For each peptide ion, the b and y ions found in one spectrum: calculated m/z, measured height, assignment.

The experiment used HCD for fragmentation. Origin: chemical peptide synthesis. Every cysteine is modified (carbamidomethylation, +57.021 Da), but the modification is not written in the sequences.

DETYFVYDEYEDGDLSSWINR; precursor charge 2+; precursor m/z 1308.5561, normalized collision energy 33
175.119:300 <y1>
245.077:917 <b2>
289.162:501 <y2>
346.124:974 <b3>
402.246:499 <y3>
509.188:358 <b4>
588.325:339 <y4>
656.256:280 <b5>
675.357:375 <y5>
755.325:94 <b6>
762.389:556 <y6>
875.473:907 <y7>
990.500:108 <y8>
1047.522:999 <y9>
1162.549:434 <y10>
1291.591:460 <y11>
1454.655:413 <y12>
1583.697:235 <y13>
1698.724:261 <y14>
1861.787:317 <y15>
1960.856:117 <y16>

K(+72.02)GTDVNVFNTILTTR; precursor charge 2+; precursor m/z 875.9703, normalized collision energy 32
175.119:182 <y1>
258.145:379 <b2>
276.167:174 <y2>
359.193:353 <b3>
377.214:265 <y3>
474.219:445 <b4>
490.298:459 <y4>
573.288:126 <b5>
603.382:184 <y5>
631.325:19 <b11^2>
687.331:81 <b6>
704.430:159 <y6>
738.391:15 <b13^2>
786.399:108 <b7>
818.473:409 <y7>
933.468:5 <b8>
965.541:999 <y8>
1064.610:406 <y9>
1148.558:8 <b10>
1178.653:885 <y10>
1277.721:164 <y11>
1374.726:22 <b12>
1392.748:124 <y12>
1493.796:78 <y13>
1550.817:100 <y14>

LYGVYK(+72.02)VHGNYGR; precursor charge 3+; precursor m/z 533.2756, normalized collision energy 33
175.119:925 <y1>
232.140:91 <y2>
277.155:218 <b2>
334.176:178 <b3>
352.167:160 <y6^2>
395.204:113 <y3>
501.759:273 <y8^2>
509.247:118 <y4>
566.268:559 <y5>
583.291:577 <y9^2>
661.336:564 <y11^2>
703.327:999 <y6>
802.395:760 <y7>
1002.512:255 <y8>
1165.575:201 <y9>

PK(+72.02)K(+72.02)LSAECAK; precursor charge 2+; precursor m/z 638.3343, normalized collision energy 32
147.113:708 <y1>
218.150:478 <y2>
289.634:857 <y5^2>
298.176:999 <b2>
349.708:37 <b5^2>
378.181:11 <y3>
385.226:14 <b6^2>
449.748:84 <b7^2>
498.292:960 <b3>
507.223:19 <y4>
611.376:305 <b4>
698.408:143 <b5>
769.445:175 <b6>
778.376:33 <y7>
898.488:153 <b7>

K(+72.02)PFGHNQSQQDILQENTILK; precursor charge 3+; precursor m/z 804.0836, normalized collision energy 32
147.113:500 <y1>
260.197:308 <y2>
298.176:142 <b2>
320.166:266 <b5^2>
373.281:105 <y3>
377.188:239 <b6^2>
423.240:6 <y7^2>
441.217:220 <b7^2>
445.245:279 <b3>
474.329:80 <y4>
479.782:135 <y8^2>
484.733:359 <b8^2>
502.266:51 <b4>
548.762:108 <b9^2>
588.372:199 <y5>
612.791:291 <b10^2>
639.325:279 <b5>
670.305:903 <b11^2>
717.414:305 <y6>
726.847:45 <b12^2>
753.368:153 <b6>
765.412:6 <y13^2>
829.441:102 <y14^2>
845.473:559 <y7>
847.418:93 <b14^2>
881.426:306 <b7>
911.940:33 <b15^2>
958.557:999 <y8>
968.458:209 <b8>
968.961:31 <b16^2>
1057.037:15 <y18^2>
1071.641:147 <y9>
1096.517:152 <b9>
1105.564:52 <y19^2>
1186.668:277 <y10>
1224.576:82 <b10>
1314.726:103 <y11>
1339.603:55 <b11>
1452.687:21 <b12>
1529.817:20 <y13>
1565.771:55 <b13>
1693.829:20 <b14>
1771.918:13 <y15>

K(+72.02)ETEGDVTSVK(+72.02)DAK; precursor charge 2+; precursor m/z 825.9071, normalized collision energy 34
147.113:222 <y1>
218.150:309 <y2>
330.166:999 <b2>
333.177:313 <y3>
431.214:738 <b3>
533.293:841 <y4>
560.256:109 <b4>
632.361:259 <y5>
719.393:522 <y6>
820.441:740 <y7>
919.509:358 <y8>
1034.536:250 <y9>
1091.558:921 <y10>
1220.600:414 <y11>
1321.648:848 <y12>
1450.691:215 <y13>

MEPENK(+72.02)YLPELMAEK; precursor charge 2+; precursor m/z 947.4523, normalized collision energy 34
147.113:229 <y1>
261.090:152 <b2>
276.155:141 <y2>
347.193:316 <y3>
478.233:321 <y4>
591.317:120 <y5>
601.229:103 <b5>
817.411:999 <y13^2>
817.412:999 <y7>
930.496:325 <y8>
1093.560:248 <y9>

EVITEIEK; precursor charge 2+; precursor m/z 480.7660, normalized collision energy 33
147.113:999 <y1>
229.118:233 <b2>
276.155:225 <y2>
342.202:75 <b3>
389.239:522 <y3>
416.245:76 <y7^2>
443.250:211 <b4>
518.282:915 <y4>
572.293:65 <b5>
619.330:289 <y5>
732.414:143 <y6>
831.482:183 <y7>

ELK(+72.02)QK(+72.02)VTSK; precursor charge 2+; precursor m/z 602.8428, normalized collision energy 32
147.113:823 <y1>
234.145:571 <y2>
243.134:119 <b2>
335.193:755 <y3>
381.721:46 <y6^2>
434.261:471 <y4>
443.250:167 <b3>
481.779:516 <y7^2>
538.322:66 <y8^2>
571.309:73 <b4>
634.377:828 <y5>
762.436:999 <y6>
771.425:24 <b5>
962.552:483 <y7>
971.541:25 <b7>
1075.636:31 <y8>

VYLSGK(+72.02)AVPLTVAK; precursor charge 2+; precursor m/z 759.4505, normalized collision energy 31
147.113:116 <y1>
218.150:159 <y2>
263.139:999 <b2>
317.218:105 <y3>
376.223:128 <b3>
418.266:97 <y4>
463.255:64 <b4>
499.816:16 <y9^2>
520.277:18 <b5>
528.327:32 <y10^2>
531.350:2 <y5>
571.843:16 <y11^2>
601.345:9 <b11^2>
628.403:899 <y6>
709.916:2 <y13^2>
720.393:22 <b6>
727.471:273 <y7>
791.430:31 <b7>
798.508:391 <y8>
890.498:20 <b8>
998.624:58 <y9>
1055.646:151 <y10>
1100.635:4 <b10>
1142.678:348 <y11>
1255.762:95 <y12>
1418.825:3 <y13>

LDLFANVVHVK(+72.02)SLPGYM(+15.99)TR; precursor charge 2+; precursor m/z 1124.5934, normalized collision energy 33
175.119:256 <y1>
229.118:425 <b2>
276.167:135 <y2>
342.202:714 <b3>
489.271:238 <b4>
674.351:333 <b6>
688.853:272 <y11^2>
738.387:195 <y12^2>
740.340:999 <y6>
773.419:712 <b7>
853.424:250 <y7>
872.488:307 <b8>
880.462:119 <y15^2>
940.456:386 <y8>
1009.547:427 <b9>
1010.538:387 <y17^2>
1108.615:638 <b10>
1140.572:886 <y9>
1239.640:629 <y10>
1308.731:462 <b11>
1376.699:832 <y11>
1475.767:395 <y12>
1508.847:164 <b13>
1574.836:136 <y13>
1688.879:189 <y14>

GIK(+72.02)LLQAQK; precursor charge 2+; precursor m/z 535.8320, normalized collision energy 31
147.113:999 <y1>
171.113:159 <b2>
275.171:87 <y2>
294.179:966 <y5^2>
346.208:116 <y3>
371.229:190 <b3>
450.779:239 <y7^2>
474.267:118 <y4>
484.313:101 <b4>
507.321:33 <y8^2>
587.351:309 <y5>
597.397:27 <b5>
700.435:422 <y6>
796.493:12 <b7>
900.551:445 <y7>

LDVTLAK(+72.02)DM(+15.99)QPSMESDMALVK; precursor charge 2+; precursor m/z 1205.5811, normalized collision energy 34
147.113:327 <y1>
229.118:415 <b2>
246.181:280 <y2>
429.234:326 <b4>
542.318:221 <b5>
763.402:308 <y7>
1207.570:999 <y11>